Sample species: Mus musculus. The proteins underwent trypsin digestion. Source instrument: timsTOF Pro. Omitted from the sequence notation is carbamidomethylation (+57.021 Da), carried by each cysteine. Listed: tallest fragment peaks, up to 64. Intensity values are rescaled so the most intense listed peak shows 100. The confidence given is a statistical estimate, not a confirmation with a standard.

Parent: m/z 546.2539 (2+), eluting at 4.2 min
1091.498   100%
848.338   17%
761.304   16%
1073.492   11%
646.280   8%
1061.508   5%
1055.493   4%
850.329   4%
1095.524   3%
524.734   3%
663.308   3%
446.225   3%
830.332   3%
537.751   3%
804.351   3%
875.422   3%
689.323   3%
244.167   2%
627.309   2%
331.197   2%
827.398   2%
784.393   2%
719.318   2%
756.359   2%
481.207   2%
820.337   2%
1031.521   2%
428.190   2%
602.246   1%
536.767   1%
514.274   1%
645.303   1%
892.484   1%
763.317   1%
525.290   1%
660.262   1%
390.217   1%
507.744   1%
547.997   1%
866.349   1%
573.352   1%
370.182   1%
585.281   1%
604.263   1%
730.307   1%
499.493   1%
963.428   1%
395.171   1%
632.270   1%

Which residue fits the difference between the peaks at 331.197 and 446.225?
Delta = 115.028; match: aspartate (D) (residue mass 115.027).

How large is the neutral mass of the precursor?
1090.493 Da, from (m/z − 1.00728) × 2.

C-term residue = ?
It is lysine (K).

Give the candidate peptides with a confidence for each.
#1 TDRGTDDSPK - 99%

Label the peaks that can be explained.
{"y2+": 244.167, "y3+": 331.197, "y4+": 446.225, "b6+": 646.280, "y7+": 719.318, "b7+": 761.304, "b8-H2O+": 830.332, "b8+": 848.338, "y8+": 875.422, "p+": 1091.498}

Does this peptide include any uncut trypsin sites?
The sequence shows 1: after R3.

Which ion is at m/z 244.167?
Assignment for m/z 244.167: y2+, i.e. the last 2 residues (PK), charge 1+.

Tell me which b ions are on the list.
b6, b7 and b8.